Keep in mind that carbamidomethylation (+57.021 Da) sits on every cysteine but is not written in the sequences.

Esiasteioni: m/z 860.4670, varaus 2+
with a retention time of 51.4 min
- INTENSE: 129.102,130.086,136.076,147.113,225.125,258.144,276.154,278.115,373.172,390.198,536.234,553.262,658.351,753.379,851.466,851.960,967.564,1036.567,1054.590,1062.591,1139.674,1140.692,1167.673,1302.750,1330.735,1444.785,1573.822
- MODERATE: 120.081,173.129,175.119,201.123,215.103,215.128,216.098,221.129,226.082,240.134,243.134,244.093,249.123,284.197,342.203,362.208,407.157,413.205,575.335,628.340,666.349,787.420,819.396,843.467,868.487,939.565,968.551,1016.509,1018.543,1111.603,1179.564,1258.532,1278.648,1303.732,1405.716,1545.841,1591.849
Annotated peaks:
y(1)-H2O	129.10
y(1)-NH3	130.09
Imm-Y	136.08
y(1)	147.11
LS-CO internal	173.13
LS internal	201.12
NE-CO internal	216.10
b(2)-H2O	225.13
NE-H2O internal	226.08
b(2)	243.13
NE internal	244.09
y(2)-H2O	258.14
y(2)	276.15
YN internal	278.12
y(3)-NH3	373.17
y(3)	390.20
YNE internal	407.16
b(4)-H2O	413.21
y(4)-NH3	536.23
y(4)	553.26
b(11)-H2O(2+)	575.34
b(6)	658.35
y(5)	666.35
y(6)	753.38
b(14)(2+)	787.42
prec-H2O(2+)	851.47
prec-NH3(2+)	851.96
b(8)	868.49
a(9)	939.57
b(9)	967.56
b(10)	1054.59
y(9)	1062.59
a(11)	1139.67
b(11)	1167.67
a(12)	1302.75
b(12)	1330.74
b(13)	1444.79
b(14)	1573.82
Rank 1: [+42.0106]-SLSTARPLVSIYNEK (confidence 0.99)
Calculated mass: 1718.9203 Da | Explained intensity: 81% | Bonds covered: 9 of 14 | From protein: Large ribosomal subunit protein uL4 C-terminal domain-containing protein (PSYICH_LOCUS5565, A0A9P0CRF0) | Position in protein: 2-16 | Taxon: Psylliodes chrysocephalus | Observed mass: 1718.919 Da

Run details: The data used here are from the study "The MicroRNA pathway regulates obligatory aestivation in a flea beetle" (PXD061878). Source species: Psylliodes chrysocephalus. Sample details: material: whole body, adult females (pool of 4). Enzyme: trypsin. Recorded with HCD fragmentation (instrument: Q Exactive).